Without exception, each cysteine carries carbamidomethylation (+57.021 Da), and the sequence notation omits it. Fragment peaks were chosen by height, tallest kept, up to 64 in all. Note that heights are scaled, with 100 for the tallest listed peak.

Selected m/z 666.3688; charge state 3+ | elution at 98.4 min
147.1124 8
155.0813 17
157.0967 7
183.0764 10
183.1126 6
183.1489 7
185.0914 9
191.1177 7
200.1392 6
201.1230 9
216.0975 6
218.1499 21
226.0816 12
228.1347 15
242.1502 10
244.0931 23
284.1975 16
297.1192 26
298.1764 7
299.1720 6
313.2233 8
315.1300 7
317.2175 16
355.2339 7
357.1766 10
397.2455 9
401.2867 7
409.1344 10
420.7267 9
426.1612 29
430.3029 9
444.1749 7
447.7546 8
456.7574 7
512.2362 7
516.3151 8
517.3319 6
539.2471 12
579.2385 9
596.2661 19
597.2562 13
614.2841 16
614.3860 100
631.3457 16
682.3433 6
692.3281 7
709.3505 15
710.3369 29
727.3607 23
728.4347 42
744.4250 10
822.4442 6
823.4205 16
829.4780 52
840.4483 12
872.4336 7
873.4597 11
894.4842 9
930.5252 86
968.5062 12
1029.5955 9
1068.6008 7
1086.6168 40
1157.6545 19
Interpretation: EANELGILAGVTTNPSLVAK (secure, 98%)
Mods: none | Formula: C87H149N23O30 | Monoisotopic mass: 1996.0841 Da | Intensity explained: 82% | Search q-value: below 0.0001 | Source protein: Transaldolase (tal, P19669) | Protein's organism: Bacillus subtilis | Neutral mass: 1996.085 Da | Stretches of unproven order: E1-N3, L5-G6
Annotation:
y6 614.3860
y9 930.5252
y8 829.4780
y7 728.4347
y11 1086.6168
b7-NH3 710.3369
b4-H2O 426.1612
b3-H2O 297.1192
b7 727.3607
internal NE 244.0931
y2 218.1499
y12 1157.6545
b6-H2O 596.2661
b8-NH3 823.4205
y3 317.2175
internal LGI 284.1975
b6 614.2841
b7-H2O 709.3505
internal AGV 228.1347
b6-NH3 597.2562
internal NE-H2O 226.0816
b10 968.5062
b5-H2O 539.2471
b8 840.4483
b2-H2O 183.0764
internal LAG 242.1502
internal NEL 357.1766
y10 1029.5955
internal PS 185.0914
internal PSLV 397.2455
y2-NH3 201.1230
y4 430.3029
y1 147.1124
internal GILA 355.2339
internal GV 157.0967
internal PSL 298.1764
y9-H2O^2+ 456.7574
b4 444.1749
y11-H2O 1068.6008
b3 315.1300
internal TN 216.0975
y2-H2O 200.1392
y5 517.3319
b8-H2O 822.4442

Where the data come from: Species in the dataset: Escherichia coli and Bacillus subtilis subsp. subtilis 6051-HGW. Experimental condition: strain: ATCC 6051; material: cells; medium: Bacillus minimal medium with glucose; treatment: glucose-2-13C labeling; dose: 0% 13C2 glucose (natural abundance). Cleavage enzyme: trypsin. Instrument: Q Exactive Plus (fragmentation by HCD).